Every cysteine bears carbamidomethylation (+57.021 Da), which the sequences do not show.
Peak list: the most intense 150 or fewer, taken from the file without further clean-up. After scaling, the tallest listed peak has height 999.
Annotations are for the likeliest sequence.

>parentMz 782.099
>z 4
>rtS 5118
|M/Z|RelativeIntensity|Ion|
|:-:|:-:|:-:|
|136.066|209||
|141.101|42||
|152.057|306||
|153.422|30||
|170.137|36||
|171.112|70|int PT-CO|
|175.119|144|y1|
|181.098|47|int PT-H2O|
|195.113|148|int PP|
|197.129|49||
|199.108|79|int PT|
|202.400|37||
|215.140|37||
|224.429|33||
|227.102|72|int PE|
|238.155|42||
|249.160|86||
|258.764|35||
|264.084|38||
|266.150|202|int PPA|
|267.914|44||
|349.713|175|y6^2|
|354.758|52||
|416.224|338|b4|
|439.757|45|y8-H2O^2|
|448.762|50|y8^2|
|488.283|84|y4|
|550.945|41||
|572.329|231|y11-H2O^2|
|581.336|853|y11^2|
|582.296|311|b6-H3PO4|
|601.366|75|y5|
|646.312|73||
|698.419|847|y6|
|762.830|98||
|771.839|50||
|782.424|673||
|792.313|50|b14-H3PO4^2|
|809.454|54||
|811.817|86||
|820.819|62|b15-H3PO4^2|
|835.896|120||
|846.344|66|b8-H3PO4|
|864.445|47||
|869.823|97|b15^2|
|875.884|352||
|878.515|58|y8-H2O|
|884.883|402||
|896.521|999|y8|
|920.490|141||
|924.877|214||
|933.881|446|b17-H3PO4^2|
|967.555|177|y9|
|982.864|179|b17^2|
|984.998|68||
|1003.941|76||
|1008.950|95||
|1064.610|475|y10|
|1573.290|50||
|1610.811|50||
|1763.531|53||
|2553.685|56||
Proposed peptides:
- SATRPS(+79.97)PS(+79.97)PERS(+79.97)STGPEPPAPTPLLAER (prob. 35%)
- SATRPS(+79.97)PS(+79.97)PERSS(+79.97)TGPEPPAPTPLLAER (prob. 30%)
- SATRPS(+79.97)PS(+79.97)PERSST(+79.97)GPEPPAPTPLLAER (prob. 10%)
The site of the modification is ambiguous.
Observed mass: 3124.367 Da

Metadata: The biological source of the sample is Homo sapiens. The sample: strain: Nalm-6; material: leukaemia cells isolated from co-culture; health: acute lymphoblastic leukaemia; medium: RPMI 1640 with 10% FBS; extract: phosphopeptides (TiO2 enrichment). Cleavage enzyme: trypsin. Measured on Q Exactive.